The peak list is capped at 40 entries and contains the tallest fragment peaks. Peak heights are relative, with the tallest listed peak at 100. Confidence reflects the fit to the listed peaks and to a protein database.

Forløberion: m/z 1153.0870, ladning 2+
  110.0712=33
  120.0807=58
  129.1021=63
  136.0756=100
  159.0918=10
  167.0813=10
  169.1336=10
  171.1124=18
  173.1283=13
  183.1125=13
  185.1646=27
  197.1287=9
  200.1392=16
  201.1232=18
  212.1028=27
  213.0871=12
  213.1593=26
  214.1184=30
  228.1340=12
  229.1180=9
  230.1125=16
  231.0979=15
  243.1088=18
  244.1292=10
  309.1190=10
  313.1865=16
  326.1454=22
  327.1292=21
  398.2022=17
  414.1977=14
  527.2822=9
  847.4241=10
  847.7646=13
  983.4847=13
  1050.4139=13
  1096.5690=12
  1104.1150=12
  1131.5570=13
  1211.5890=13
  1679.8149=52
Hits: {"VNVAELPEEIDISTYIEQSR": "90%"}
Formula: C100H161N25O37 | Error: +4.7 ppm | Backbone bonds with an ion: 6 of 19 | Organism: Homo sapiens | Neutral mass: 2304.159 Da | Peptide ends: one end was not made by the enzyme
Fragment ions: immonium Y (136.08); b2 (214.12); b3 (313.19); int NVAE (414.20); y8 (983.48); y9 (1096.57); y10 (1211.59); y14 (1679.81)

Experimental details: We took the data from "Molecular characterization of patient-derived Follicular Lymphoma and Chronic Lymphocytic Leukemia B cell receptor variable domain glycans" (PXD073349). Species sampled: Homo sapiens. Gel bands reduced (DTT), alkylated (iodoacetamide), in-gel trypsin digestion, optionally followed by endo Glu-C; C18 nanoHPLC (50 cm) coupled to Orbitrap Exploris 480, DDA Top20 HCD with HexNAc oxonium (204.087) triggered stepped-energy MS2. Experimental condition: material: B cell receptor immunoglobulin (gel band); isotype: IgM. enzyme=trypsin. The instrument used was Orbitrap Exploris 480.